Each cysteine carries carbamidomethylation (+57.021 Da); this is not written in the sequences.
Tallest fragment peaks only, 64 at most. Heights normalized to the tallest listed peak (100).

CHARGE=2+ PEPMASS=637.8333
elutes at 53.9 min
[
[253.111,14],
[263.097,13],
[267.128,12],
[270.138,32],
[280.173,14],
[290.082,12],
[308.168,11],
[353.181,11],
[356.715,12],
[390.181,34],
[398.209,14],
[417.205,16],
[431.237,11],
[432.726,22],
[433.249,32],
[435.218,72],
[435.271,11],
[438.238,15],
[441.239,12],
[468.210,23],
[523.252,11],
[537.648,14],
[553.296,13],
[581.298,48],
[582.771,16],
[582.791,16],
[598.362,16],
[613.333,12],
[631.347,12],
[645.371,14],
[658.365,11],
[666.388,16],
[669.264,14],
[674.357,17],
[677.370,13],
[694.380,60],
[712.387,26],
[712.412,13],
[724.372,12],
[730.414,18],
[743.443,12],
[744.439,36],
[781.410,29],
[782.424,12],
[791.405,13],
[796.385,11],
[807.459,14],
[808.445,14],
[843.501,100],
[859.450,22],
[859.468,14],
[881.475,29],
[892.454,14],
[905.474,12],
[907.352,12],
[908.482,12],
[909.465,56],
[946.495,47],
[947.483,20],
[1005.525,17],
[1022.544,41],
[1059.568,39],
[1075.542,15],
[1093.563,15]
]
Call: TNLSSVHGILSF (confidence 99%)
Mods: none; Monoisotopic mass: 1273.6667 Da; Precursor error: -11.4 ppm; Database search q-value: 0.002; Precursor neutral mass: 1273.652 Da
What each peak is: 253.111: y2, 859.468: y8, 946.495: y9, 1059.568: y10, 796.385: b8, 909.465: b9, 1022.544: b10, 390.181: b8-NH3²⁺, 892.454: b9-NH3, 1005.525: b10-NH3, 881.475: a9, 308.168: HGI internal

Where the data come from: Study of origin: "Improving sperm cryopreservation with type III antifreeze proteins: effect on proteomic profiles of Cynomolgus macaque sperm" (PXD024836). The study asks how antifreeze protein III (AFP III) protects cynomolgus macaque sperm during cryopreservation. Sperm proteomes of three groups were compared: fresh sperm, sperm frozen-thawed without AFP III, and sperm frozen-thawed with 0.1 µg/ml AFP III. Proteolysis: trypsin. Recorded on timsTOF Pro.